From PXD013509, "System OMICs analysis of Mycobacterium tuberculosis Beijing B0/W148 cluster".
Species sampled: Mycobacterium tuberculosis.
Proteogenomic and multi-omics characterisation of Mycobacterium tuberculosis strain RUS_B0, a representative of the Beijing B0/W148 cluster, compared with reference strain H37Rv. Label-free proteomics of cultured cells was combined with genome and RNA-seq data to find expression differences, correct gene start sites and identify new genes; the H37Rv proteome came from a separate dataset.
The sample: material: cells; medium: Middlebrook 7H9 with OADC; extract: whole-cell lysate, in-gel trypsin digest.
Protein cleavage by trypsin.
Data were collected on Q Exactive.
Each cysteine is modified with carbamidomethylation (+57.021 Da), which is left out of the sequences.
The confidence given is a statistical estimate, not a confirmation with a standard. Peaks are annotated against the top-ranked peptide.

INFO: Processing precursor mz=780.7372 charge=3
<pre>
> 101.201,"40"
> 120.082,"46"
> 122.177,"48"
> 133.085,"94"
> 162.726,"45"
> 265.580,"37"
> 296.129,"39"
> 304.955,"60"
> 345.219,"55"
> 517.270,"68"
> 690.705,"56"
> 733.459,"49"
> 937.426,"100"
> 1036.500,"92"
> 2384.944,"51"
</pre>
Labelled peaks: 345.219 y3 +AVR | 517.270 y5 +GD | 937.426 y9 | 1036.500 y10 +V
Shortlist:
#1 GIIHAAGITNDQLVTSMTGDAVR, probability 0.60